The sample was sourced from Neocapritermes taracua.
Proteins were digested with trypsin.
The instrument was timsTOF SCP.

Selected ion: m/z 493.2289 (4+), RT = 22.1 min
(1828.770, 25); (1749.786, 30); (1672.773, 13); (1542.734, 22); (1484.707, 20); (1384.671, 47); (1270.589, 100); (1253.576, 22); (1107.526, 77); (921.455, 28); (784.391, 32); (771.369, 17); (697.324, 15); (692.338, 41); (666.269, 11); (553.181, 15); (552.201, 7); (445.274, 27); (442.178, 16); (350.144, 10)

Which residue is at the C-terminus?
K = lysine.

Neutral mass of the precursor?
1968.886 Da, from (m/z − 1.00728) × 4.

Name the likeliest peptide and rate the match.
ANNEGTLYWHSHDGLQK
Confidence: 99%

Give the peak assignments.
445.274 y4+
692.338 y11++
771.369 y13++
784.391 y7+
921.455 y8+
1107.526 y9+
1253.576 y10-NH3+
1270.589 y10+
1484.707 y12+

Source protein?
Laccase BP76 (A0A0S3AND7), residues 173 to 189.

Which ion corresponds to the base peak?
The peak at m/z 1270.589 comes from y10+, that is, the last 10 residues (YWHSHDGLQK), charge 1+.